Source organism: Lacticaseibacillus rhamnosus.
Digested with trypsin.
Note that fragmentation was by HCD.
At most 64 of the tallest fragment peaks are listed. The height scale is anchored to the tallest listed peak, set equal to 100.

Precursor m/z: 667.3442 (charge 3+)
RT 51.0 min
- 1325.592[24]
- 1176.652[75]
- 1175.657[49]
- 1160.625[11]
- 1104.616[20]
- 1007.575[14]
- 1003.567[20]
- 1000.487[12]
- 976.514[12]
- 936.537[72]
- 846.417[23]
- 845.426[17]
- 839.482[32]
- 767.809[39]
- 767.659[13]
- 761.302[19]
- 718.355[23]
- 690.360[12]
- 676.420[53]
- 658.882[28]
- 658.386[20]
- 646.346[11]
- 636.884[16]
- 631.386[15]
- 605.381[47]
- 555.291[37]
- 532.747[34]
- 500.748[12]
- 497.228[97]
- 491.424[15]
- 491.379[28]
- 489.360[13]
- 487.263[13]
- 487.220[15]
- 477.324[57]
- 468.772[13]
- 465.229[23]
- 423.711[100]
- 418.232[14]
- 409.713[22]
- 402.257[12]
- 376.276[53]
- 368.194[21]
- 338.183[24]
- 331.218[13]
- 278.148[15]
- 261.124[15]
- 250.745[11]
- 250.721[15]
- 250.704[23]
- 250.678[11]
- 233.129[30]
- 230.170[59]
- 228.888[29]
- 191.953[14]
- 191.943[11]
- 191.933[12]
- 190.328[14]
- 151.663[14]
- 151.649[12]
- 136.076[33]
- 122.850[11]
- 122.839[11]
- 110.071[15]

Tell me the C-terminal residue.
Residue: lysine (K).

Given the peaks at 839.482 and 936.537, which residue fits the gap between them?
That is a gap of 97.055, so it matches proline (P) (residue mass 97.053).

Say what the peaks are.
423.711 is b5^2+, 497.228 is b6^2+, 936.537 is y6, 230.170 is intact tag, 477.324 is y2, 376.276 is y1, 676.420 is y4, 605.381 is y3, 555.291 is b3, 532.747 is b7^2+, 136.076 is imm. Y, 839.482 is y5, 233.129 is PY-CO internal, 846.417 is b5, 718.355 is b4, 278.148 is b3^2+, 110.071 is imm. H, 261.124 is PY internal, 1007.575 is y7, 418.232 is b2, 468.772 is y6^2+, 1000.487 is b7-CH4SO, 690.360 is a4

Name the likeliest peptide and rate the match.
(+229.16)-GMHYQM(+15.99)APYAQTK(+229.16), probability 99%

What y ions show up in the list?
y1, y2, y3, y4, y5, y6 and y7.

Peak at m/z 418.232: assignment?
For m/z 418.232, the assignment is b2: the first 2 residues (GM), charge 1+.

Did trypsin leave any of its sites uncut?
It has none.